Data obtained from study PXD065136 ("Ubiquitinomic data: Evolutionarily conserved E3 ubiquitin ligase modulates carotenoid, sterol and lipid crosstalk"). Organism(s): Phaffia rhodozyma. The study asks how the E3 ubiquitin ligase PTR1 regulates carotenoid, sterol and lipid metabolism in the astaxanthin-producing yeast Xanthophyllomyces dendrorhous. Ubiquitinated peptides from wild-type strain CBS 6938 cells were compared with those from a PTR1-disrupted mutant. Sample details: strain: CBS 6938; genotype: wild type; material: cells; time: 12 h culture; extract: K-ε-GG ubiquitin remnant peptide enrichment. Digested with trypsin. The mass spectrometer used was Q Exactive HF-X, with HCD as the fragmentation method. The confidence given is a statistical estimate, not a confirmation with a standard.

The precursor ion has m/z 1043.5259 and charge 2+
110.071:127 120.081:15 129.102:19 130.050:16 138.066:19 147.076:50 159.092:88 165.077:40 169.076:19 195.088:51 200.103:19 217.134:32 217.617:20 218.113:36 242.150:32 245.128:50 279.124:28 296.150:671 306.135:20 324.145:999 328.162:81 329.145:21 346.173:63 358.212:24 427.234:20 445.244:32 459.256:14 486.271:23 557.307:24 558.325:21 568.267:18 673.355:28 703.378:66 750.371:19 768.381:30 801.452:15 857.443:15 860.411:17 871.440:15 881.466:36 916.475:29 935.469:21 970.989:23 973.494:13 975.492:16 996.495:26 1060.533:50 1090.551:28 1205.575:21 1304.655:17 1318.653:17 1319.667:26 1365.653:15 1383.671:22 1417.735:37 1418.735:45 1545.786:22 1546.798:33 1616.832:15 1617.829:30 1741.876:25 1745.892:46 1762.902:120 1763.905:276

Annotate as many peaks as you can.
y1 +Q (147.08) | y2 +A (218.11) | y3 +Q (346.17) | y4 +I (459.26) | y6 +PF (703.38) | y10 (1090.55) | y11 +D (1205.58) | y12 +I (1318.65) | y13 +V (1417.74) | y16 +PFT (1762.90) | b2 +HW (324.15) | b4 +PF (568.27) | b6 +TV (768.38) | b7 +I (881.47) | b8 +D (996.50) | b12 (1383.67) | y1-17 (130.05) | y2-18 (200.10) | y3-18 (328.16) | y3-17 (329.15) | b2-18 (306.14) | b6-18 (750.37) | b12-18 (1365.65) | a2 (296.15) | int(PF-28) (217.13) | int(IQ) (242.15) | int(PF) (245.13) | int(PFI) (358.21) | int(PFTV) (445.24) | int(PFIQ) (486.27) | int(PFIQA) (557.31) | int(PFTVI) (558.33) | int(PFTVID) (673.36) | imm. H (110.07) | imm. F (120.08) | imm. W (159.09) | y12 isotope (1319.67) | y13 isotope (1418.74)

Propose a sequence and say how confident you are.
HWPFTVIDKDGSPFIQAQ
Chance of being right: 0.99

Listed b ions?
b2, b4, b6, b7, b8 and b12.

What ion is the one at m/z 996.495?
For m/z 996.495, the assignment is b8: the first 8 residues (HWPFTVID), charge 1+.